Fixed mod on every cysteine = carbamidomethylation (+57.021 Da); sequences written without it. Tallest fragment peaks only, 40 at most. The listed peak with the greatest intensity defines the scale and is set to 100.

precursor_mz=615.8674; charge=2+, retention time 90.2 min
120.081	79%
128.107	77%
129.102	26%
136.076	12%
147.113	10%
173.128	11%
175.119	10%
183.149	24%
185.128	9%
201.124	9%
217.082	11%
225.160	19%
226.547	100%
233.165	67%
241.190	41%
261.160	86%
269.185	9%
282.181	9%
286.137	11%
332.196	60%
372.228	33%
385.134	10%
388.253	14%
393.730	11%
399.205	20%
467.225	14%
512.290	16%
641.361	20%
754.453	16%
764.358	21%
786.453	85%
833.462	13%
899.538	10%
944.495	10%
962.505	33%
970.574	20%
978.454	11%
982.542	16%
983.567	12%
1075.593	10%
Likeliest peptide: FLALPGMILQK (0.99)
Precursor mass error: -0.3 ppm | Protein match: Metal-dependent enzyme (Ferpe_0513, H9UAV8) | Organism: Fervidobacterium pennivorans | Observed mass: 1229.720 Da
Peak labels:
- 261.160: b2
- 786.453: y7
- 120.081: Imm-F
- 233.165: a2
- 332.196: b3
- 129.102: y1-H2O
- 399.205: internal-LPGM
- 970.574: y9
- 512.290: internal-PGMIL
- 388.253: y3
- 393.730: y7(2+)
- 147.113: y1
- 899.538: y8
- 185.128: internal-LA
- 282.181: internal-ALP

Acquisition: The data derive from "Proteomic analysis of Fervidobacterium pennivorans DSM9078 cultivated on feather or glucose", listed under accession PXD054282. The sample was prepared from Fervidobacterium pennivorans DSM 9078. Sample details: strain: DSM 9078; genome: CP003260. The peptides come from proteins digested with trypsin. What were the spectra measured on? Orbitrap Exploris 480.